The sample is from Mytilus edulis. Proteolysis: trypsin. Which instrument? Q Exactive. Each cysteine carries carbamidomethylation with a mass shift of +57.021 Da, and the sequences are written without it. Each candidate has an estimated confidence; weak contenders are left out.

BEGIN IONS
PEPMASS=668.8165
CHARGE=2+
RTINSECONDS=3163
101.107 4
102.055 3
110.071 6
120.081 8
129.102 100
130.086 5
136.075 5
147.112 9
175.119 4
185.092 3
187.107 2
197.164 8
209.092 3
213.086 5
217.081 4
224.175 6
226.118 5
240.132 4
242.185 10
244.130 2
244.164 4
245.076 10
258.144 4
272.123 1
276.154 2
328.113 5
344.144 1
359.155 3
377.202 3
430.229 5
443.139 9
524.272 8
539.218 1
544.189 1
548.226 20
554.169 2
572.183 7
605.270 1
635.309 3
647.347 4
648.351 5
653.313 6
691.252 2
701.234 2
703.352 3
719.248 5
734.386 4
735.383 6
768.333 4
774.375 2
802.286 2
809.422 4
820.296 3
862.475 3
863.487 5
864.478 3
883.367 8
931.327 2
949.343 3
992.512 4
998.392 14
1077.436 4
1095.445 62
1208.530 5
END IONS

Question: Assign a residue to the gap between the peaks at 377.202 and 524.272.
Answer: gap=147.070; residue=phenylalanine (F); residue mass=147.068

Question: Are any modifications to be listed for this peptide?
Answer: None.

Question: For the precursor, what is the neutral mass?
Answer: 1335.618 Da, the result of (m/z minus 1.00728) times 2.

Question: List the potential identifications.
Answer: KLPDDDEFTEK, 0.99

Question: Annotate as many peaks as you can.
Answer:
ion	m/z
a1	101.107
imm(E)	102.055
imm(F)	120.081
y1-H2O	129.102
y1-NH3	130.086
y1	147.112
internal PD-CO	185.092
internal PD	213.086
internal DE-CO	217.081
b2-H2O	224.175
b2	242.185
internal DE	245.076
y2-H2O	258.144
y2	276.154
internal PDD	328.113
y3	377.202
internal PDDD	443.139
y4	524.272
y9-H2O++	539.218
y9++	548.226
internal PDDDE	572.183
y5	653.313
internal PDDDEF	719.248
y6	768.333
y7	883.367
y8	998.392
y9-H2O	1077.436
y9	1095.445
y10	1208.530

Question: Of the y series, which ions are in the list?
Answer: y1, y2, y3, y4, y5, y6, y7, y8, y9 and y10.

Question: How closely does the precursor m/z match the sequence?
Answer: Error -0.7 ppm vs. calculated m/z 668.8170.

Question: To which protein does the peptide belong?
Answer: Guanylate cyclase (MEDL_20073, A0A8S3RGD5), residues 1218 to 1228.

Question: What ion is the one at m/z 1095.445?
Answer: The peak at m/z 1095.445 is assigned to y9, which represents the last 9 residues (PDDDEFTEK), charge 1+.